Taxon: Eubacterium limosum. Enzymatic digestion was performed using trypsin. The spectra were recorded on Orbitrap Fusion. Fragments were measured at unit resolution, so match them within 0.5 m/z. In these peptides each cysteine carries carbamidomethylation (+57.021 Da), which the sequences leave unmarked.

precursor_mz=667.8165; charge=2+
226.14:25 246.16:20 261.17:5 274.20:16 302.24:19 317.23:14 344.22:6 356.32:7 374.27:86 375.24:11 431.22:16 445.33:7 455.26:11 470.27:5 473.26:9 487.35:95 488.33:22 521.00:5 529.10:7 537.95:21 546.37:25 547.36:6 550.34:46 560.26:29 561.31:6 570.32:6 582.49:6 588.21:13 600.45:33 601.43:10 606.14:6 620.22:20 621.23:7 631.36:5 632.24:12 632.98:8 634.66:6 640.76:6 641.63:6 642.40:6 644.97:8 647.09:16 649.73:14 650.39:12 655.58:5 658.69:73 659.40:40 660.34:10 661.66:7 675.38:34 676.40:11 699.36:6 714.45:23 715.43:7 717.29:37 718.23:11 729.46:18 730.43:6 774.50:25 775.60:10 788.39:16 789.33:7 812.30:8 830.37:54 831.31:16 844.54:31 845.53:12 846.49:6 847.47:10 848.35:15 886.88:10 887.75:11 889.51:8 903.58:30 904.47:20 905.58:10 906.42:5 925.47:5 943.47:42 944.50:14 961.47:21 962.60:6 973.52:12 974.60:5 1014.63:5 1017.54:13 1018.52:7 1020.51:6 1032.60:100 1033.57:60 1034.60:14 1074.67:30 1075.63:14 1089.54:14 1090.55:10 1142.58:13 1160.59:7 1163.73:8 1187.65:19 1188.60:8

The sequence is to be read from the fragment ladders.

The precursor sits at m/z 667.8165 with charge 2+, so the neutral mass is 1333.618 Da.

y ions, from the C-terminus, starting at water plus a proton (19.018):
y2 246.16: +227.14 = a gap consistent with A + R, or K/Q + V, or L/I + N
y3 374.27: +128.11 = K/Q
y4 487.35: +113.08 = L/I
y5 600.45: +113.10 = L/I
y6 729.46: +129.01 = E
y7 844.54: +115.08 = D
y8 973.52: +128.98 = E
y9 1074.67: +101.15 = T
Subtracting the last y ion from MH+: 259.96 = a gap consistent with E + M, or F + L/I, or L/I + M(+15.99), or P + Y

Stepping through the b ions from the N-terminus, beginning from a proton (1.007):
b2 261.17: +260.16 = a gap consistent with E + M, or F + L/I, or L/I + M(+15.99), or P + Y
b 606.14: +344.97 = an unassigned stretch
b 848.35: +242.21 = a gap consistent with E + L/I, or K/Q + N
b 961.47: +113.12 = L/I
b 1089.54: +128.07 = K/Q
b 1160.59: +71.05 = A
MH+ minus water minus the last b ion: 156.03 = R

Reading, N- to C-terminus: <260.16>TEDELL(K/Q)AR (unresolved stretches are given as masses). L is written for L/I.

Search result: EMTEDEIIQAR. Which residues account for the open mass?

260.16: EM, 260.083 by calculation
Peptide mass: 1333.618 Da (calculated).

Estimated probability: 99%
Labelled peaks: 487.35 (y4), 374.27 (y3), 658.69 (precursor-H2O++), 830.37 (b7-H2O), 943.47 (b8-H2O), 717.29 (b6-H2O), 600.45 (y5), 844.54 (y7), 1074.67 (y9), 488.33 (y4 13C), 537.95 (y9++), 961.47 (b8), 246.16 (y2), 1187.65 (y10-H2O), 729.46 (y6), 831.31 (b7-H2O 13C), 848.35 (b7), 1089.54 (b9), 944.50 (b8-H2O 13C), 1075.63 (y9 13C), 588.21 (b5-H2O), 1142.58 (b10-H2O), 973.52 (y8), 845.53 (y7 13C), 375.24 (y3 13C), 718.23 (b6-H2O 13C), 601.43 (y5 13C), 1090.55 (b9 13C), 473.26 (b4-H2O), 1160.59 (b10), 962.60 (b8 13C), 344.22 (b3-H2O), 730.43 (y6 13C), 582.49 (y5-H2O), 606.14 (b5), 974.60 (y8 13C), 470.27 (y4-NH3), 261.17 (b2)